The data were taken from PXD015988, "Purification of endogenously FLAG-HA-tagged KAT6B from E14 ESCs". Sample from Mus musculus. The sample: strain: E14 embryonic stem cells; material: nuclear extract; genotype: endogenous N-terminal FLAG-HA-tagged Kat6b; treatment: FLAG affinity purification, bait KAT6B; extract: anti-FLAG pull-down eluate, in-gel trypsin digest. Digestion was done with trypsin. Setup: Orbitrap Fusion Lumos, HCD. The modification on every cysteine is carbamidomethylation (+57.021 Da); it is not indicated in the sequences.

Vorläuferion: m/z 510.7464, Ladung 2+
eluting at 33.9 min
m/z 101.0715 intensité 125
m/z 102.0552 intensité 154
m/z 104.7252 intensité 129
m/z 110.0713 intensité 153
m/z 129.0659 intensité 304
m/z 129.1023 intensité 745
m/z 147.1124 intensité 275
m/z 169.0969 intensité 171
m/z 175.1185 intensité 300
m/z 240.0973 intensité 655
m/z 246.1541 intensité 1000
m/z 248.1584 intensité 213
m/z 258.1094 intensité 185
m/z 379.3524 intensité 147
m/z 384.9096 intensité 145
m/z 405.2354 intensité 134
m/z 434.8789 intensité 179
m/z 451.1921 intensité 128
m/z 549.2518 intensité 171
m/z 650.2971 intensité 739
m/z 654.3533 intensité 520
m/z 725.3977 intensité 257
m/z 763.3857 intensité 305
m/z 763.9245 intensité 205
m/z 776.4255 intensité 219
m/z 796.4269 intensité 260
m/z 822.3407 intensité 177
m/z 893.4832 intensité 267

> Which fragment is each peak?
147.11 y1
248.16 y2
549.25 y5
650.30 y6
763.39 y7
258.11 b2
129.10 y1-H2O
240.10 b2-H2O
102.06 a1
101.07 Imm-Q

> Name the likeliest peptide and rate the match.
EQITDADTK - 99%
Probably mixed in: KPAAPVPDAR (2+, m/z 511.29): y1 175.12, y2 246.15, y6 654.35, y7 725.40, b8 776.43, y8 796.43, y9 893.48